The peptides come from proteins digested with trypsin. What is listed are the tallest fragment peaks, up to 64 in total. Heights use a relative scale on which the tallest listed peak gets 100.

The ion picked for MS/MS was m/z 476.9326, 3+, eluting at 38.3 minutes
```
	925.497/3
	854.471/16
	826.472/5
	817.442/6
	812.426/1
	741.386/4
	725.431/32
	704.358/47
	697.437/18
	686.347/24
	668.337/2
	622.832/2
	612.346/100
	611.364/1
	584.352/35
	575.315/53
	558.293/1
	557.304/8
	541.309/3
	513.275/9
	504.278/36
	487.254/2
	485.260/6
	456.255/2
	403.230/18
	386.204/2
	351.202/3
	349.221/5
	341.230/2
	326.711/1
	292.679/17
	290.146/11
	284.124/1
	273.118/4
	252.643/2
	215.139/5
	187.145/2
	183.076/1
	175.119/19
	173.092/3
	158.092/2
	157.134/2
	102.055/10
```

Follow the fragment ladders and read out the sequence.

The 3+ precursor ion, m/z 476.9326, has neutral mass 1427.776 Da.

The y series is read from the C-terminus and starts from water plus a proton (19.018):
y1 175.119: +156.101 = R
y2 290.146: +115.027 = D
y3 403.230: +113.084 = L/I
y4 504.278: +101.048 = T
y5 575.315: +71.037 = A
y6 704.358: +129.043 = E
y7 817.442: +113.084 = L/I
From the last y ion to the whole peptide (MH+): 611.34 = a gap (residues unknown)

b ions, from the N-terminus, starting at a proton (1.007):
b ion 341.230: +340.223 = a gap (residues unknown)
b ion 456.255: +115.025 = D
b ion 513.275: +57.020 = G
b ion 612.346: +99.071 = V
b ion 725.431: +113.085 = L/I
b ion 854.471: +129.040 = E

These steps get as far as <340.223>DGVLEATLDR, leaving the gaps open. L is written for L/I.

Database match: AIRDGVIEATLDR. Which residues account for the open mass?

The gap of 340.223 is AIR, calculated 340.222.
Whole peptide: calculated 1427.773 Da, measured 1427.776.

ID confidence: confident
Explained peaks:
175.12 → y1
290.15 → y2
403.23 → y3
504.28 → y4
252.64 → y4(2+)
575.32 → y5
704.36 → y6
817.44 → y7
622.83 → y11(2+)
341.23 → b3
456.26 → b4
513.28 → b5
612.35 → b6
725.43 → b7
854.47 → b8
158.09 → y1-NH3
273.12 → y2-NH3
386.20 → y3-NH3
487.25 → y4-NH3
557.30 → y5-H2O
558.29 → y5-NH3
686.35 → y6-H2O
157.13 → a2
584.35 → a6
697.44 → a7
826.47 → a8
173.09 → AT internal
187.15 → TL-CO internal
215.14 → TL internal
102.06 → imm. E